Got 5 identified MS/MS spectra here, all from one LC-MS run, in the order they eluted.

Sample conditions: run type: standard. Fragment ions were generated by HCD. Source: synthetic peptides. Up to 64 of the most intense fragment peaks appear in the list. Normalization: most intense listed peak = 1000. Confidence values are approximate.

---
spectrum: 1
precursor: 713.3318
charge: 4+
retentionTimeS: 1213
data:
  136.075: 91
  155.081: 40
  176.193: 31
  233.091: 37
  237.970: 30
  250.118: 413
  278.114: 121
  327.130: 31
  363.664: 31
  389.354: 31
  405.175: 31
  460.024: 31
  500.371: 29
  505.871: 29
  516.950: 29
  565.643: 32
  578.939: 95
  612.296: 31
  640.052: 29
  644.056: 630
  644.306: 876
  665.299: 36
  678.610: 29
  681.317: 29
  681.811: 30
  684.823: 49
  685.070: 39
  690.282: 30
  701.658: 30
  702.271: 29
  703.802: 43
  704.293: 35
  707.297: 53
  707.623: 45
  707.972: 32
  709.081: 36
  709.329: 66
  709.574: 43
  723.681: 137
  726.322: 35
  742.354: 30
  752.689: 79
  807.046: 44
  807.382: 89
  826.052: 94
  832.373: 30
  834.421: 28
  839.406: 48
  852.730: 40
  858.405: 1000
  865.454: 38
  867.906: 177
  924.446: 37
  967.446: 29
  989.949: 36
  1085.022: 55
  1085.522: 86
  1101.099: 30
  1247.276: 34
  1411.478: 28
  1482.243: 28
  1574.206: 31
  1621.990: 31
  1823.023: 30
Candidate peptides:
* NYPGYSPSHIPHASQSRETEYHHR (90%)
Calculated mass: 2849.3018 Da
Intensity explained: 77%
Backbone bonds with an ion: 9 of 23
Residues whose order the peaks leave open: P7-H9, P11-E20, Y21-R24
Peaks accounted for:
858.41: y22^3
644.31: y22^4 isotope
644.06: y22^4
250.12: a2
867.91: y14^2
723.68: y18^3
278.11: b2
578.94: y14^3
826.05: y21^3
136.08: imm. Y
807.38: y20^3 isotope
1085.52: y18^2 isotope
752.69: y19^3
709.33: p-NH3^4 isotope
1085.02: y18^2
684.82: y23^4
807.05: y20^3
709.57: p-NH3^4 2nd isotope
155.08: int PG
685.07: y23^4 isotope
924.45: y15^2
709.08: p-NH3^4
612.30: y4
405.18: int PGYS

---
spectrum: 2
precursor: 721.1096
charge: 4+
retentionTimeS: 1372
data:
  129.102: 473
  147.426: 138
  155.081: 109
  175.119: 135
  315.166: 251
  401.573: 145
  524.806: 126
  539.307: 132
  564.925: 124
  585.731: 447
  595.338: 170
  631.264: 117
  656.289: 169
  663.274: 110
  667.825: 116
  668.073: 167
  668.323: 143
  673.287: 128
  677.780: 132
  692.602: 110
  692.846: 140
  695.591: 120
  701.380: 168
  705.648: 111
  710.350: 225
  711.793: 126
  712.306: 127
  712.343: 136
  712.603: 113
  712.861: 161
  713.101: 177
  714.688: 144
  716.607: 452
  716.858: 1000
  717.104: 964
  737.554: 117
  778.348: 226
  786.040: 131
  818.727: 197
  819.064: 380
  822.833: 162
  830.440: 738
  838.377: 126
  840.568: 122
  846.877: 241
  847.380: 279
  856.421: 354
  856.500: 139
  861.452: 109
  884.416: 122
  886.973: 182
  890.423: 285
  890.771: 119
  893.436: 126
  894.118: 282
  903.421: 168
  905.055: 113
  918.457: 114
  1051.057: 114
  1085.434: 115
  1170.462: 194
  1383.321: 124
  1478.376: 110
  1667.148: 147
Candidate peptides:
* NSLLVRHQQIHTGVKPYEC(cam)QEC(cam)GK (90%)
Calculated mass: 2880.4123 Da
Intensity explained: 51%
Backbone bonds with an ion: 10 of 23
Residues whose order the peaks leave open: V5-Q9, T12-K15, P16-E18, C19-C22, G23-K24
Peaks accounted for:
716.86: p-NH3^4
717.10: p-NH3^4 isotope
129.10: y1-H2O
716.61: p-H2O^4
585.73: y9^2
819.06: y20^3 isotope
856.42: y21^3
894.12: y22^3
847.38: y14^2 isotope
315.17: b3
846.88: y14^2
778.35: y13^2
818.73: y20^3
1170.46: y9
595.34: b10^2
903.42: y15^2
856.50: b15^2
893.44: b22^3
838.38: y14-NH3^2
564.93: y14^3
1051.06: b18^2
692.60: y23^4

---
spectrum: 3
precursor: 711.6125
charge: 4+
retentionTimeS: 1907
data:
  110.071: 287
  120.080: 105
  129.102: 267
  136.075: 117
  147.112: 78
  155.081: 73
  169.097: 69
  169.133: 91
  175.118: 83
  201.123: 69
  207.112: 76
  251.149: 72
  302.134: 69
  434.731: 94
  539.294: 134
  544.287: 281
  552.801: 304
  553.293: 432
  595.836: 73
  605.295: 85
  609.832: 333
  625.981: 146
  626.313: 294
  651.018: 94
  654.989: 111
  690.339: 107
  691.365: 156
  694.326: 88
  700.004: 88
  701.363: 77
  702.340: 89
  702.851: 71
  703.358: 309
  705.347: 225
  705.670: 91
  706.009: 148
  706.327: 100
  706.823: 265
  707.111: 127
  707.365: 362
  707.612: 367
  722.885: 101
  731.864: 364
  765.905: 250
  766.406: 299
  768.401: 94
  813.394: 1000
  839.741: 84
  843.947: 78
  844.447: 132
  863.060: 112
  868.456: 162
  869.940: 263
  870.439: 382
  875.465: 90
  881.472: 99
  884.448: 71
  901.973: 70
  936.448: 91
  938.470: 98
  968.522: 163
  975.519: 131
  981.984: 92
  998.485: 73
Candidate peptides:
* VARPESQLSHLYGWDKYSNPRPSR (90%)
Calculated mass: 2842.4263 Da
Intensity explained: 60%
Backbone bonds with an ion: 10 of 23
Residues whose order the peaks leave open: V1-R3, P4-Q7, W14-D15, K16-S23
Peaks accounted for:
813.39: y13^2
553.29: b10^2
870.44: b15^2
707.61: p-NH3^4 isotope
731.86: y12^2
707.37: p-NH3^4
609.83: b11^2
703.36: y11^2
552.80: y9^2
626.31: y15^3 isotope
110.07: imm. H
544.29: b10-H2O^2
869.94: y14^2
968.52: b9
691.37: b12^2
625.98: y15^3
707.11: p-H2O^4
136.08: imm. Y
654.99: y16^3
881.47: b8
938.47: y15^2
768.40: b7
981.98: y16^2
839.74: y21^3
175.12: y1
251.15: int HL
201.12: int LS

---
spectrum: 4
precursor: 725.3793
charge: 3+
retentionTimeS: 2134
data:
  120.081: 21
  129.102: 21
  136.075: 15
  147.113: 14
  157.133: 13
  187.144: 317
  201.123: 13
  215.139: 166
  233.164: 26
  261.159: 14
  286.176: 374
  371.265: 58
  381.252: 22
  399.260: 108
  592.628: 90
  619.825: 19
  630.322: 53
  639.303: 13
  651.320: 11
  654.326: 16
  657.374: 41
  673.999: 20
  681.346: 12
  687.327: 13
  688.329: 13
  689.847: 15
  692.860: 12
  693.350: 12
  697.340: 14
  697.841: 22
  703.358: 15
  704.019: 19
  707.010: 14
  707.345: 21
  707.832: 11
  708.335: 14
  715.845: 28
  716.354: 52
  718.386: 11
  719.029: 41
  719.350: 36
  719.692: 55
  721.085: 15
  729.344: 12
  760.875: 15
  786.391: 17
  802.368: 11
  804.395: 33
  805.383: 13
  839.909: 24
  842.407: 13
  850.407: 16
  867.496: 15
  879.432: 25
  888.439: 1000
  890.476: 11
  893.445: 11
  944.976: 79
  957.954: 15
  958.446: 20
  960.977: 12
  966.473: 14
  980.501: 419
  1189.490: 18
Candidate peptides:
* TIALPASAAAASGSDTAGMRGLGK (90%)
Calculated mass: 2173.1161 Da
Intensity explained: 78%
Backbone bonds with an ion: 10 of 23
Residues whose order the peaks leave open: T1-I2, A11-D15, T16-G23
Peaks accounted for:
888.44: y20^2
980.50: y22^2
286.18: b3
187.14: a2
215.14: b2
399.26: b4
944.98: y21^2
371.27: a4
719.69: p-NH3^3
630.32: y21^3
716.35: y16-H2O^2
804.40: y18^2
879.43: y20-H2O^2
839.91: y19^2
381.25: b4-H2O
129.10: y1-H2O
654.33: y14^2
689.85: y15^2
760.88: y17^2
867.50: b10
147.11: y1
890.48: y9

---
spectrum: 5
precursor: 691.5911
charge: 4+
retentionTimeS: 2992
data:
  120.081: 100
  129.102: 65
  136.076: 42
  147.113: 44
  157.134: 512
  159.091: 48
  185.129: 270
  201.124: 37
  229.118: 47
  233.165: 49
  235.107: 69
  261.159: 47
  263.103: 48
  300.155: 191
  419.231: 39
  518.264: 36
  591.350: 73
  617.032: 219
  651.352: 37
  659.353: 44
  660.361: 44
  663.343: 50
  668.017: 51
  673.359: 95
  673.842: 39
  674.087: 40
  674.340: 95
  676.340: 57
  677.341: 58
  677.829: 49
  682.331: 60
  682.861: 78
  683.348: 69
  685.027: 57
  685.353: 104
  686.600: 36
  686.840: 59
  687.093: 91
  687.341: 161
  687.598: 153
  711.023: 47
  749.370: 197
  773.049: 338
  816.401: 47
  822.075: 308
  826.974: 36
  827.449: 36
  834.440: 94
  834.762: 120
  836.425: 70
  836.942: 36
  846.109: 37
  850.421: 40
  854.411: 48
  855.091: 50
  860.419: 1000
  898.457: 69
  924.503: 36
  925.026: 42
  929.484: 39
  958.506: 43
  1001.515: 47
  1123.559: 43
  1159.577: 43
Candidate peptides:
* ALDFADESGSVSC(cam)KDMHLLLWLQK (90%)
Calculated mass: 2762.3408 Da
Intensity explained: 65%
Backbone bonds with an ion: 10 of 23
Residues whose order the peaks leave open: A1-L2, S8-G9, S10-V11, S12-D15, M16-Q23
Peaks accounted for:
860.42: y22^3
157.13: a2
773.05: y20^3
822.08: y21^3
185.13: b2
749.37: y19^3
300.16: b3
687.34: p-NH3^4
687.60: p-NH3^4 isotope
120.08: imm. F
687.09: p-H2O^4
591.35: y9^2
836.43: y13^2
235.11: int DF-CO
129.10: y1-H2O
668.02: y17^3
263.10: int DF
159.09: imm. W
711.02: y18^3
229.12: int LD
1001.52: y17^2
147.11: y1
1123.56: y19^2
929.48: y15^2
201.12: int LD-CO
827.45: y13-H2O^2
518.26: b5